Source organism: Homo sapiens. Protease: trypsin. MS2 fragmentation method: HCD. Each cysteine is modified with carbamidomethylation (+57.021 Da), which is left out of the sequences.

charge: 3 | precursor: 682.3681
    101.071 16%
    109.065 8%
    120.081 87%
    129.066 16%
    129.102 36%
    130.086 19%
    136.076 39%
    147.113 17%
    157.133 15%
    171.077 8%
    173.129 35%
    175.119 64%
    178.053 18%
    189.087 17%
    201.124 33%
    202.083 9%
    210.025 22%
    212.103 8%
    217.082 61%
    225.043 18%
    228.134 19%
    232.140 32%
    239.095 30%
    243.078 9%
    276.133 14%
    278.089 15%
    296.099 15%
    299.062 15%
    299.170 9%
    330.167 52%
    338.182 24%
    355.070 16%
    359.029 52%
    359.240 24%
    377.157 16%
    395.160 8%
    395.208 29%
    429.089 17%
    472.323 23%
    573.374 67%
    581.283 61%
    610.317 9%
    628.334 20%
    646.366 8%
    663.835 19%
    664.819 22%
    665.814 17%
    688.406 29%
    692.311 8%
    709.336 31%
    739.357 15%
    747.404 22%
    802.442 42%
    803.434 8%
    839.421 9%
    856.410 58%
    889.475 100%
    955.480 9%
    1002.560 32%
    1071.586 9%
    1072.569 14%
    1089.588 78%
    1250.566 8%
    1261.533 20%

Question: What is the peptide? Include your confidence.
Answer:
#1 TDILNAQTVSLSNDTIAIR | firm, 99%

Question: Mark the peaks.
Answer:
y8+: 889.475
y10+: 1089.588
y5+: 573.374
y1+: 175.119
b2+: 217.082
b3+: 330.167
y7+: 802.442
y9+: 1002.560
y6+: 688.406
y3+: 359.240
y4+: 472.323
b6+: 628.334
a2+: 189.087
immonium Q: 101.071
b7-NH3+: 739.357
y10-NH3+: 1072.569
b8-H2O+: 839.421
b6-H2O+: 610.317
y10-H2O+: 1071.586
LNA internal: 299.170

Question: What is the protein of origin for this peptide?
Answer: Intraflagellar transport protein 80 homolog (IFT80, Q9P2H3), residues 414 to 432.

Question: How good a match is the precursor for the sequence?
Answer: The error is +1.2 ppm, given a calculated m/z of 682.3673.

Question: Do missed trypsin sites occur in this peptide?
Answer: Missed cleavages: none.

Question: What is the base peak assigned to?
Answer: The ion y8+ gives the peak at m/z 889.475; it corresponds to the last 8 residues (SNDTIAIR), charge 1+.